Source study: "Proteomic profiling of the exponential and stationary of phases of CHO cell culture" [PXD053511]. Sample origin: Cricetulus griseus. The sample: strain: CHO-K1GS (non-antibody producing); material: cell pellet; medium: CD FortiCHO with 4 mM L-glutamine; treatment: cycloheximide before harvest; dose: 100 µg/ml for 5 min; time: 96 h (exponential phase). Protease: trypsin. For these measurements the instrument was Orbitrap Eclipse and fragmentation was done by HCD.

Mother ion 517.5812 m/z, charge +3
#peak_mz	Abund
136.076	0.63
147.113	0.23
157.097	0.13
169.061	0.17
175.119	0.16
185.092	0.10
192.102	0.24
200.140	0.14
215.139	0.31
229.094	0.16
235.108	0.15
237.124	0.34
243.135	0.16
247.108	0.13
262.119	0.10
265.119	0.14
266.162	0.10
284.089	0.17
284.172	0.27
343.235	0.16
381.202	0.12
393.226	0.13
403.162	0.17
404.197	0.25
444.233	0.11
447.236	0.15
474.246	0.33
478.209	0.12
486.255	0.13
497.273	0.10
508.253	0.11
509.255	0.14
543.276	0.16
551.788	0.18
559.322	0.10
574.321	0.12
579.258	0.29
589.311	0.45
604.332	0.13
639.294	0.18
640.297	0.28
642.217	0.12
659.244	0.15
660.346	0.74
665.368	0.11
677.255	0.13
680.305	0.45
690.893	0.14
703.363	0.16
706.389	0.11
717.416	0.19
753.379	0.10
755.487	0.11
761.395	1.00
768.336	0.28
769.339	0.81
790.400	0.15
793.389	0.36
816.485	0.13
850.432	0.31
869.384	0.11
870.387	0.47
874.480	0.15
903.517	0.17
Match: EGDFNNLTAAAYHK (0.99)
Modifications: none; Molecular formula: C68H99N19O23; Calculated mass: 1549.7161 Da; Share of listed intensity explained: 35%; Backbone bonds with an ion: 8 of 13; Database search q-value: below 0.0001; Observed mass: 1549.722 Da
Fragment assignments:
immonium Y: 136.076
y1: 147.113
b2-H2O: 169.061
y2-H2O: 266.162
b3-H2O: 284.089
y2: 284.172
y7++: 381.202
y3: 447.236
y9-NH3++: 486.255
y10-NH3++: 543.276
y10++: 551.788
y5: 589.311
b6-H2O: 659.244
y6: 660.346
b6: 677.255
y7: 761.395
y8: 874.480
Likely co-fragmented peptide: YTEMDFAR [z=2] - y1 175.119, b2 265.119, y3 393.226, y4 508.253, y5 639.294, y6 768.336, y7 869.384